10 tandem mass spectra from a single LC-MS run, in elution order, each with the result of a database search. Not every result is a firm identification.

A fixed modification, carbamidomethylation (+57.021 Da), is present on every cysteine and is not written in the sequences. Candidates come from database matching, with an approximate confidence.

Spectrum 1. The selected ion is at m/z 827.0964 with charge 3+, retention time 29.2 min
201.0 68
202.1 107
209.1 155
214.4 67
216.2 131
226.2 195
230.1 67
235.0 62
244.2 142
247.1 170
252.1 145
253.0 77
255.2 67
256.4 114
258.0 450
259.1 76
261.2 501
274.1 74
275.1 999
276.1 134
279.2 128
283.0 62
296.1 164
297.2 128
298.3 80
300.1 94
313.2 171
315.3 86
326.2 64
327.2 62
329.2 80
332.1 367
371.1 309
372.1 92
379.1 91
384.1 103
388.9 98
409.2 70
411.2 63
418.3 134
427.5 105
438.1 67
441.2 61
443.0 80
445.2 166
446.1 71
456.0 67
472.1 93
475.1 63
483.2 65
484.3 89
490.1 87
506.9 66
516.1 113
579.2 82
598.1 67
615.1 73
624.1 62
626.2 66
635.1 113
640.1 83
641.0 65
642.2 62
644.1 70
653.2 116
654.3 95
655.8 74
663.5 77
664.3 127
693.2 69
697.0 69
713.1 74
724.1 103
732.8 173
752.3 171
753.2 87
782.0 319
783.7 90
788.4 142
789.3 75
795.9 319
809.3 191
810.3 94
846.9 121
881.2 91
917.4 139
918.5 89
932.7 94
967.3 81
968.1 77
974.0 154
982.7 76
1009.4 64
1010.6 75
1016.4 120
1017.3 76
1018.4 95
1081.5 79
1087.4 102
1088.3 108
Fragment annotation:
275.1,b2+
261.2,y2+
332.1,y3+
782.0,b13++
371.1,b3-H2O+
732.8,b12++
752.3,b6+
247.1,a2+
445.2,y4+
788.4,y8+
917.4,y9+
846.9,b14++
1016.4,y10+
653.2,b5+
472.1,b4-H2O+
918.5,y9+ isotope
484.3,b8++
490.1,b4+
753.2,b6+ isotope
1017.3,y10+ isotope
982.7,b17++
789.3,y8+ isotope
Peptide matches:
* HHNTYVTNLNK(but)AVEGNTALANK (prob. 0.90)
Mods: butyrylation on K11

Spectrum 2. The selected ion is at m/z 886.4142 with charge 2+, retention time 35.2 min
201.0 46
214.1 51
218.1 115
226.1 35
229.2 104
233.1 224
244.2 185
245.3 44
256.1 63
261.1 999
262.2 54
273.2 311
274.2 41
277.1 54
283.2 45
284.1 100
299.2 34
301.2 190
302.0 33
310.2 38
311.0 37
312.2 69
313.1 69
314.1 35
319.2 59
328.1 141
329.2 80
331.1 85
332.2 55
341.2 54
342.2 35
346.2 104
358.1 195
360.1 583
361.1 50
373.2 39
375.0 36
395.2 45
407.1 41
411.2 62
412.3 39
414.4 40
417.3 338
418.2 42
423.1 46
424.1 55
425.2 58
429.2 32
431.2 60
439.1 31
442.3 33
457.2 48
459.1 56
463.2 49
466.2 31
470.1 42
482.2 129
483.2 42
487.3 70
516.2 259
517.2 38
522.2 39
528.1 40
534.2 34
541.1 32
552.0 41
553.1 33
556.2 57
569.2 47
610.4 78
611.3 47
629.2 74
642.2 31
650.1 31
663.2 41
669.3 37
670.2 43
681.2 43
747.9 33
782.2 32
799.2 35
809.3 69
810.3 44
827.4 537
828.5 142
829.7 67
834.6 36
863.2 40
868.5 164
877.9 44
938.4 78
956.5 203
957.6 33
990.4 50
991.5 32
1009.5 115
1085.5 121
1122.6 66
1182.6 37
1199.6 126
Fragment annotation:
273.2,a2+
358.1,b3+
301.2,b2+
244.2,y2-H2O+
482.2,y4+
1009.5,y8+
284.1,b2-NH3+
938.4,y7+
809.3,y6+
1122.6,y9+
319.2,y3+
341.2,b3-NH3+
283.2,b2-H2O+
810.3,y6+ isotope
483.2,y4+ isotope
Peptide matches:
* NWGYELAEK(but)EYGDK (prob. 0.90)
Mods: butyrylation on K9

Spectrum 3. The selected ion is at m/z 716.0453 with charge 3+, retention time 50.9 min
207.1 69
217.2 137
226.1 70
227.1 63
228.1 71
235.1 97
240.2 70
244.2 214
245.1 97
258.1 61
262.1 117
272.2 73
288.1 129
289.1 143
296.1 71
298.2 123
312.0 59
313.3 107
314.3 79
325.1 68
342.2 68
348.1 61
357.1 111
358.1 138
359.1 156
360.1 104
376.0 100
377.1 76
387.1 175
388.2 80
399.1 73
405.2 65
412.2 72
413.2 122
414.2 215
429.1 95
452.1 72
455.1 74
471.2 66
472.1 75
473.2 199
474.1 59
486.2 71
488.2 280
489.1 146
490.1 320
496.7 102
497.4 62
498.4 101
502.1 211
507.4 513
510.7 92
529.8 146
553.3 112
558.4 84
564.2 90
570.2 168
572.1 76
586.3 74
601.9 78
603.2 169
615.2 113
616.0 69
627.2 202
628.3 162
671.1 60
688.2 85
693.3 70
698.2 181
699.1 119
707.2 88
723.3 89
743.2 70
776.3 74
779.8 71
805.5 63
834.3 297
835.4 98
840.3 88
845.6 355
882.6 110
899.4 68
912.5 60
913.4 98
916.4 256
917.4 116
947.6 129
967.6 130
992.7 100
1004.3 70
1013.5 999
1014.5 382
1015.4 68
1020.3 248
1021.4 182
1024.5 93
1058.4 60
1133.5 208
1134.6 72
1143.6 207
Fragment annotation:
1013.5,y9+
507.4,y9++
1014.5,y9+ isotope
845.6,y7+
834.3,b7+
916.4,y8+
1020.3,b8+
502.1,y4+
1133.5,b9+
1021.4,b8+ isotope
387.1,y3+
288.1,y2+
917.4,y8+ isotope
615.2,y5+
835.4,b7+ isotope
235.1,b2+
510.7,b8++
564.2,y10++
688.2,b6-NH3+
558.4,b9-H2O++
1134.6,b9+ isotope
207.1,a2+
Peptide matches:
* AYNK(but)TGEWLPAETLDVIR (prob. 0.70)

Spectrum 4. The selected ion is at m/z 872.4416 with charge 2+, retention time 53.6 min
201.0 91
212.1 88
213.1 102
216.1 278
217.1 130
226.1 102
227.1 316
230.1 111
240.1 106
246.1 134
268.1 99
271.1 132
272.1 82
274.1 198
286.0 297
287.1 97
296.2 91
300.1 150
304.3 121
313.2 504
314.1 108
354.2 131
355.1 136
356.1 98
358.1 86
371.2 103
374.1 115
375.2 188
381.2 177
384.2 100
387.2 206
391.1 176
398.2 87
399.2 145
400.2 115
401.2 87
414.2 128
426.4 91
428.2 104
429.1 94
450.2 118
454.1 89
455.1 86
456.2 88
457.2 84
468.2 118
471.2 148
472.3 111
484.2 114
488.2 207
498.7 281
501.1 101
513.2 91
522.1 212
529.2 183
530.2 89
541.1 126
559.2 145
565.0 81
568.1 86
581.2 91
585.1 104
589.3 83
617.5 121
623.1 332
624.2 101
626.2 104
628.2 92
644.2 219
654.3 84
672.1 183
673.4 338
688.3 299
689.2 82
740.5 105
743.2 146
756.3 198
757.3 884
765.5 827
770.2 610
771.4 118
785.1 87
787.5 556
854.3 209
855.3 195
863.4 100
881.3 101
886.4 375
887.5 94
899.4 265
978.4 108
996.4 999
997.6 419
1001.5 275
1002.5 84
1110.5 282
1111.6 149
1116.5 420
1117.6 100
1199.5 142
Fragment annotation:
765.5,y14++
787.5,y7+
1116.5,y10+
886.4,y8+
673.4,y12++
688.3,y6+
1110.5,b11-NH3+
1001.5,y9+
488.2,y4+
375.2,y3+
381.2,b4-H2O+
1111.6,b11-NH3+ isotope
743.2,b7+
399.2,b4+
304.3,y2+
371.2,a4+
1117.6,y10+ isotope
863.4,prec-H2O++
887.5,y8+ isotope
628.2,b6+
358.1,y3-NH3+
1002.5,y9+ isotope
689.2,y6+ isotope
Peptide matches:
* VDPSKTDDVVAEIAER (prob. 0.99)
Mods: none
Termini: one end was not made by the enzyme

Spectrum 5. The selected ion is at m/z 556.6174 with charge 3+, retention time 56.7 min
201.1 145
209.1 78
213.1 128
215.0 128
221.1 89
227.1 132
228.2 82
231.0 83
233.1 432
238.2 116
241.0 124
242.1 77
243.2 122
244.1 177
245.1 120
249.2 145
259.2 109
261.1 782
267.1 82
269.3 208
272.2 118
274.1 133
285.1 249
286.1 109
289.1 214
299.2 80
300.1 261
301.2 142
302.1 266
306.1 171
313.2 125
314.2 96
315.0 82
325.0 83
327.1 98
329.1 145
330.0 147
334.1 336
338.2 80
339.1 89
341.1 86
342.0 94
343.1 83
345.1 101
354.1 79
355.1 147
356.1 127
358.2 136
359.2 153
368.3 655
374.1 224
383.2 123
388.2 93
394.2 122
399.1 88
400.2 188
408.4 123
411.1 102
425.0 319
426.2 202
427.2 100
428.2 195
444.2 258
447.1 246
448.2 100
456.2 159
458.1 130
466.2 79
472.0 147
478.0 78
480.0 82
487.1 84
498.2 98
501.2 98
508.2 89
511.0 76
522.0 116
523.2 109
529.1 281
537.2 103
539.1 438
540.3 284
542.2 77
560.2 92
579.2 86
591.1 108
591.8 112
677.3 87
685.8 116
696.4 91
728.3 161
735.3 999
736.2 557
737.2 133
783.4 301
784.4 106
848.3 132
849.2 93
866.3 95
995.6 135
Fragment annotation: nothing assigned
Peptide matches: not identified

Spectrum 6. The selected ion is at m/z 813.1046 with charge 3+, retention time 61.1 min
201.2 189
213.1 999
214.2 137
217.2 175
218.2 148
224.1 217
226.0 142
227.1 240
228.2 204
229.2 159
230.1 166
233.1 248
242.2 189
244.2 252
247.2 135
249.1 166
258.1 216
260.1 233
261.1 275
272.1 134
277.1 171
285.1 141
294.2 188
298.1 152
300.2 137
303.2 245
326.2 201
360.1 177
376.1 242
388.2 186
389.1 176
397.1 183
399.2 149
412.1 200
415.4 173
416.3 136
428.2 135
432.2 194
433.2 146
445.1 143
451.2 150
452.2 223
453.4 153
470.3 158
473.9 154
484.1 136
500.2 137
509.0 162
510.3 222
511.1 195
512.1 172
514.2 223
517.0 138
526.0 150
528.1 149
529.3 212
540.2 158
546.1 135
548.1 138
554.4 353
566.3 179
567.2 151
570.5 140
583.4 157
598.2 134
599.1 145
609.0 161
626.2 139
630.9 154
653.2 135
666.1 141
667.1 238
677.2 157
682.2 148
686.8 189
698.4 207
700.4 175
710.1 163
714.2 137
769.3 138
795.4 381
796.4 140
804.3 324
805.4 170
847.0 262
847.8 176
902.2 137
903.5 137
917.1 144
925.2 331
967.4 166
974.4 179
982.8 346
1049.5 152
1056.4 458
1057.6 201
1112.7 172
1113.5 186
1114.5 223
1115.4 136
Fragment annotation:
213.1,b2+
1056.4,y18++
982.8,y17++
925.2,y16++
804.3,y6+
847.0,y14++
303.2,y2+
529.3,y4+
326.2,b3+
566.3,b10++
1112.7,y19++
805.4,y6+ isotope
710.1,y12++
653.2,y11++
Peptide matches:
* VLLFDGVCNLCNGAVQFIIKR with an M+1 precursor (prob. 0.98)
Mods: only the fixed ones

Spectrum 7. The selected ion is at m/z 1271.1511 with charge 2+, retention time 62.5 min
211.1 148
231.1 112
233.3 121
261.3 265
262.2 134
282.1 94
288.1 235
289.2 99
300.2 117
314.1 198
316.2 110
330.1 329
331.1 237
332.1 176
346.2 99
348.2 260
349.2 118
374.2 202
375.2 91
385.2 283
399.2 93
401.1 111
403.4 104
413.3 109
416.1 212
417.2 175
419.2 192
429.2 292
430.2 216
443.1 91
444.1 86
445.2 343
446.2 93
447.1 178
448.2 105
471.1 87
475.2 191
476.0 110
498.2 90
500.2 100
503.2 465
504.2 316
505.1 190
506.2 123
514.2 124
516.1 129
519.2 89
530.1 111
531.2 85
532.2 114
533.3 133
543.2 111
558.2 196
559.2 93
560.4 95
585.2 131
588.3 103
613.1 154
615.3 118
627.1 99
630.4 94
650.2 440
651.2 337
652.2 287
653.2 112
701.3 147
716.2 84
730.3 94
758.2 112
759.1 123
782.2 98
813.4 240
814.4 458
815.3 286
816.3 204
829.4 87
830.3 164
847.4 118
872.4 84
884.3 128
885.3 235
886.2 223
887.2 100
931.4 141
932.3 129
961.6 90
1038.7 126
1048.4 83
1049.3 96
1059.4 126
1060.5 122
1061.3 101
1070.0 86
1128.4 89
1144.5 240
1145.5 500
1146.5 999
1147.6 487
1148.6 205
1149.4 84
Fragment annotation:
385.2,b4-H2O+
314.1,b3-H2O+
475.2,y4+
701.3,y6+
931.4,y8+
1059.4,y9+
847.4,b8+
231.1,b2+
588.3,y5+
500.2,b5+
829.4,b8-H2O+
Peptide matches:
* TETAPLYALSAISYQTELLRGDQ with an M+1 precursor (prob. 0.98)
Mods: none

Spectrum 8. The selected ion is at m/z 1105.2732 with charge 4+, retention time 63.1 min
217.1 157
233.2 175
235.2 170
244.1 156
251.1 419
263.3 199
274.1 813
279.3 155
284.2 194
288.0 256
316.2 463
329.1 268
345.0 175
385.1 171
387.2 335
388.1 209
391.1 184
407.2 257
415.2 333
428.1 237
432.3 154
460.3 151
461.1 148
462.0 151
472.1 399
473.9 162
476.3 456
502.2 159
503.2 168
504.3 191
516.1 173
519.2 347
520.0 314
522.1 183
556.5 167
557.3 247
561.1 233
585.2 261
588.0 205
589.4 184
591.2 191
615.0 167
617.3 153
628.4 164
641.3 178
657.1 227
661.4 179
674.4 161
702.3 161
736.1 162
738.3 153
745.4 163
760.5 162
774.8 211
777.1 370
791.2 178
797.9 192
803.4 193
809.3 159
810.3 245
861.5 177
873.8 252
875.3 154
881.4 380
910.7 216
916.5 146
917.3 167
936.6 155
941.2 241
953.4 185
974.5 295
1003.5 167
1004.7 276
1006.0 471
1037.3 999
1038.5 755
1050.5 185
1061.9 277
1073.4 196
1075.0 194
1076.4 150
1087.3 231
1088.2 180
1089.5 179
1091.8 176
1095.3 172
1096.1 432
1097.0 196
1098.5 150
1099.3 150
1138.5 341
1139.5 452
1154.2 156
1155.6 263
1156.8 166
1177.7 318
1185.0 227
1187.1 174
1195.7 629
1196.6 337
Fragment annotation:
1037.3,y8+
274.1,y2+
1038.5,y8+ isotope
1195.7,y10+
476.3,y4+
251.1,a2+
777.1,y6+
519.2,y8++
1138.5,y9+
1196.6,y10+ isotope
407.2,b3+
591.2,y5+ or b5-H2O+
522.1,b4+
1089.5,b20++
1003.5,b18++
809.3,b7+
Peptide matches:
* MFQDSSLSESYAEKVDSTDGVYVVPAFVGLGTPYWDSDVR with an M+1 precursor (prob. 0.90)
Mods: none

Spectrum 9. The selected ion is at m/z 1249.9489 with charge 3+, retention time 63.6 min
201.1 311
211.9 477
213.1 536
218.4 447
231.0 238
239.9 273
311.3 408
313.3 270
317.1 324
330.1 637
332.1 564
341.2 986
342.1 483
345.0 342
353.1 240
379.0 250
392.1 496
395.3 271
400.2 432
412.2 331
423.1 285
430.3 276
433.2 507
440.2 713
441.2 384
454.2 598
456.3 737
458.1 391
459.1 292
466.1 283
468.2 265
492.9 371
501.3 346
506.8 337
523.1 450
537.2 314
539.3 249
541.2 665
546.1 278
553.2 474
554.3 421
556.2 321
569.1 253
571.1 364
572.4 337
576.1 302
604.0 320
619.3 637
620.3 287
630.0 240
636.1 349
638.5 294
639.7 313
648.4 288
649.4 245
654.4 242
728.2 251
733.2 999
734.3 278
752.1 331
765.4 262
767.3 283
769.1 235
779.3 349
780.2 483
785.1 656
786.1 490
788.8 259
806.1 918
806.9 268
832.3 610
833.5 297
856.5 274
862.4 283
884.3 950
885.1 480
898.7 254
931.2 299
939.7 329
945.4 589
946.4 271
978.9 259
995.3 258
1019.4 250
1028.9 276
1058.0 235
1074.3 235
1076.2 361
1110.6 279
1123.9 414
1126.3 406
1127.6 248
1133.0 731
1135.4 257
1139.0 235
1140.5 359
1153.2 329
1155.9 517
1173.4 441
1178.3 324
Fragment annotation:
733.2,y6+
884.3,b7+
785.1,b6+
330.1,b3+
619.3,y5+
832.3,y7+
945.4,y8+
332.1,y3+
433.2,y4+
885.1,b7+ isotope
1126.3,b9+
1076.2,y20++
833.5,y7+ isotope
620.3,y5+ isotope
767.3,b6-H2O+
734.3,y6+ isotope
946.4,y8+ isotope
231.0,b2+
Peptide matches:
* DDVYYEVLENGSVLPNEVTPDDAGPILVNWTNAK with an M+1 precursor (prob. 0.85)
* DDVYYEVLEN(deam)GSVLPNEVTPDDAGPILVNWTNAK (prob. 0.05)
Mods: none

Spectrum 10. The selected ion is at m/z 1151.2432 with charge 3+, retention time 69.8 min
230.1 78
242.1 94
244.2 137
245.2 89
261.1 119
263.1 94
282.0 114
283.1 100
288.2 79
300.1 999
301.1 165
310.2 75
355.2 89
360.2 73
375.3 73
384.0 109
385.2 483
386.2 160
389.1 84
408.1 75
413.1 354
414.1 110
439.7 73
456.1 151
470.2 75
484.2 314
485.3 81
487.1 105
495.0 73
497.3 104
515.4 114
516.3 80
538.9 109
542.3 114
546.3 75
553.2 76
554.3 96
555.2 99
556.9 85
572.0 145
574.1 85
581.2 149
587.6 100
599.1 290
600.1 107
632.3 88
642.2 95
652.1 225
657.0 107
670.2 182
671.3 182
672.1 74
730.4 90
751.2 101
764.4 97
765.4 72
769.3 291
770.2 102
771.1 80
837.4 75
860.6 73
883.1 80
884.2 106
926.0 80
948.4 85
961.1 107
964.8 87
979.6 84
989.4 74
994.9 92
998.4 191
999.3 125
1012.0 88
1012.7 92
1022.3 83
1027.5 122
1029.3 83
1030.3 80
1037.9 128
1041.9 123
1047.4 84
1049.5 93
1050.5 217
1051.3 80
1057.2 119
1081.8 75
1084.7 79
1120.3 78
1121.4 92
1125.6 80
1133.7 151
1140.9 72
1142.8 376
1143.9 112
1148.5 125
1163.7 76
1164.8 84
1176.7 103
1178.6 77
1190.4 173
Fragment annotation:
300.1,b3+
385.2,a4+ or b8++
413.1,b4+
484.2,b5+
769.3,b8+
671.3,y8-H2O+
670.2,b7+
581.2,b6-H2O+
414.1,b4+ isotope
770.2,b8+ isotope
642.2,a7+
730.4,y14++
948.4,y10+
389.1,y4+
485.3,b5+ isotope
288.2,y3+
837.4,y16++
672.1,y8-H2O+ isotope
Peptide matches:
* PSDIADAVLFLVSGQAGHITM(ox)HNLCVDGGATLGV (prob. 0.90)
Mods: oxidation on M21

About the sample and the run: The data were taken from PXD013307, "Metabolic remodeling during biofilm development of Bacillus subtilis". The material is from Bacillus subtilis subsp. subtilis NCIB 3610 = ATCC 6051 = DSM 10. Sample details: strain: NCIB 3610; material: pellicle biofilm cells; time: 28 h. The proteins were cleaved with trypsin. The spectra were recorded with HCD fragmentation. MS2 resolution: low (0.5 m/z tolerance).